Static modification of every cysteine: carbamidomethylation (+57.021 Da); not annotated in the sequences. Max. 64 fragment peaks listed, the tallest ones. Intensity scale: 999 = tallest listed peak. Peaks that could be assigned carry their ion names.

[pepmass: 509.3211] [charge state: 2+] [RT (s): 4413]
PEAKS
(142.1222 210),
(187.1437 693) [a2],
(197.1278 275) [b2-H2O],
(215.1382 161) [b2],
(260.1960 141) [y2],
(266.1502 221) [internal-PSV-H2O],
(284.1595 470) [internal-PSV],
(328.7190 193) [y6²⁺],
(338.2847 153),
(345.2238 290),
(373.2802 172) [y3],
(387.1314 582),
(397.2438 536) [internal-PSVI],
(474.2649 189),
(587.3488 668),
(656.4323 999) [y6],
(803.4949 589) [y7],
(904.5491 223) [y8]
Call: ITFPSVILK
Confidence: 99%
Modifications: none
Elemental formula: C50H84N10O12
Matched intensity: 69%
Backbone bonds with an ion: 5 of 8
Protein's organism: Mus musculus
Observed mass: 1016.628 Da

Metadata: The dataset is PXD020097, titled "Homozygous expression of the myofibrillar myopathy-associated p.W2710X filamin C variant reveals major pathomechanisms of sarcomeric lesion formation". The sample material stems from Mus musculus. The study examines homozygous knock-in mice carrying the myofibrillar myopathy-associated filamin C p.W2711X truncation to uncover mechanisms of sarcomeric lesion formation. Type I and type II fibers were laser-microdissected from soleus muscle of homozygous and wild-type mice and compared by label-free spectral-counting proteomics. Digestion: trypsin. Instrument of acquisition: Q Exactive.